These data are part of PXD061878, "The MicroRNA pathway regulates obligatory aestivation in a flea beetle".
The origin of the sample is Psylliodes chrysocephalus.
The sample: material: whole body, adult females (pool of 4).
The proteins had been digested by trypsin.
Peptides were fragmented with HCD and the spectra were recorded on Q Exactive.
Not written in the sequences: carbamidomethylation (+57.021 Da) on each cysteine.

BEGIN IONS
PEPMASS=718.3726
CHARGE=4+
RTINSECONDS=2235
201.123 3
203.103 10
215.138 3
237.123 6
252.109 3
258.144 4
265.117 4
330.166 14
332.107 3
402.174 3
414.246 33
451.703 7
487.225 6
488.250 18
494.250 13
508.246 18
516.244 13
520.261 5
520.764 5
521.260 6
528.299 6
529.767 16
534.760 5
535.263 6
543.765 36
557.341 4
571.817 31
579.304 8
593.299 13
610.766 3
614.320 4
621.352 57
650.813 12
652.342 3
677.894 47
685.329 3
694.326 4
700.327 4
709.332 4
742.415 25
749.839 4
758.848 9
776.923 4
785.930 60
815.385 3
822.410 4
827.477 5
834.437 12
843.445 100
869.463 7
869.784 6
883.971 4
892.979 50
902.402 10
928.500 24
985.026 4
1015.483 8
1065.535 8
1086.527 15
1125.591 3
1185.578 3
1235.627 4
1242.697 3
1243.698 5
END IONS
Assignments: 201.123 -> int(SL); 237.123 -> a2; 252.109 -> int(HN); 258.144 -> int(KE); 265.117 -> b2; 330.166 -> int(SEI); 332.107 -> int(DSE); 402.174 -> b3; 414.246 -> y7^2+; 451.703 -> b7^2+; 508.246 -> b8^2+; 528.299 -> y9^2+; 534.760 -> b9-18^2+; 535.263 -> b9-18^2+ iso1; 543.765 -> b9^2+; 557.341 -> y5; 571.817 -> y10^2+; 593.299 -> b10^2+; 621.352 -> y11^2+; 650.813 -> b11^2+; 652.342 -> y23^4+; 677.894 -> y12^2+; 685.329 -> b12-18^2+; 694.326 -> b12^2+; 742.415 -> y13^2+; 749.839 -> b13-18^2+; 758.848 -> b13^2+; 776.923 -> y14-18^2+; 785.930 -> y14^2+; 815.385 -> b14^2+; 827.477 -> y7; 834.437 -> y15-18^2+; 843.445 -> y15^2+; 869.463 -> y23^3+; 883.971 -> y16-18^2+; 892.979 -> y16^2+; 902.402 -> b7; 928.500 -> y17^2+; 1015.483 -> b8; 1086.527 -> b9; 1125.591 -> y10-17; 1185.578 -> b10
Putative IDs: {"YTHNKEELAVDSEIVSLDNRPVVSR": 0.99}
PTMs: none
Chemical formula: C123H200N36O43
Calculated monoisotopic mass: 2869.4570 Da
Bonds covered: 14 of 24
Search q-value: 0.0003
Source protein: Apolipophorin (PSYICH_LOCUS3168, A0A9P0CET2)
Position in protein: 2339-2363
Species: Psylliodes chrysocephalus
Order taken from the database: Y1-T2, N4-E7, L17-D18, N19-R20, P21-R25